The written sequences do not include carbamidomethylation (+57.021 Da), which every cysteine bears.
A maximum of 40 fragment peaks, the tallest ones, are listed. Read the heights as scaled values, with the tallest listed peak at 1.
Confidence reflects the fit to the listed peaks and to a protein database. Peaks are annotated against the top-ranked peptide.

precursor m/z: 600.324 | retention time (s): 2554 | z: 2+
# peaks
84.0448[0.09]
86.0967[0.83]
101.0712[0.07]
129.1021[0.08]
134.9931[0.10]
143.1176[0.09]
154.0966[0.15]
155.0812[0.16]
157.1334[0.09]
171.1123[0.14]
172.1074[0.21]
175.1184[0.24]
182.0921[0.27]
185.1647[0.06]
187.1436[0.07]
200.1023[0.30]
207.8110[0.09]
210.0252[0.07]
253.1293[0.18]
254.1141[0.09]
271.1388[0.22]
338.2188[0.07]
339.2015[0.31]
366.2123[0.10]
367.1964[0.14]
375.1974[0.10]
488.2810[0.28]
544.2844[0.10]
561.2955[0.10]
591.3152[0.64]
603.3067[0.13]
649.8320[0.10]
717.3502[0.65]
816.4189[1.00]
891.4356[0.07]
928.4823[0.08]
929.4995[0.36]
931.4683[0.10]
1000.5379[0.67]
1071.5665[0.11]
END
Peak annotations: 175.1184 is y1, 375.1974 is y3, 488.2810 is y4, 603.3067 is y5, 717.3502 is y6, 816.4189 is y7, 929.4995 is y8, 1000.5379 is y9, 1071.5665 is y10, 200.1023 is b2, 271.1388 is b3, 182.0921 is b2-H2O, 253.1293 is b3-H2O, 254.1141 is b3-NH3, 366.2123 is b4-H2O, 367.1964 is b4-NH3, 101.0712 is a1, 172.1074 is a2, 591.3152 is p-H2O++, 84.0448 is E-H2O immonium, 86.0967 is L/I immonium
Leading candidate: QAAIVNDLAER
Match confidence: 0.99
Theoretical neutral mass: 1198.6306 Da; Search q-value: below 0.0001; Protein match: DNA-directed RNA polymerase subunit beta' (rpoC, A0A9R0U633); Protein positions: 682-692; Protein's organism: Amycolatopsis mediterranei; Neutral mass: 1198.633 Da

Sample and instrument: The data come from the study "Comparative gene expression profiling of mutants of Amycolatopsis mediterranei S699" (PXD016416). The sample under study is from Amycolatopsis mediterranei S699. Experimental condition: material: cells. Proteins were cut into peptides with trypsin. The instrument used was Q Exactive.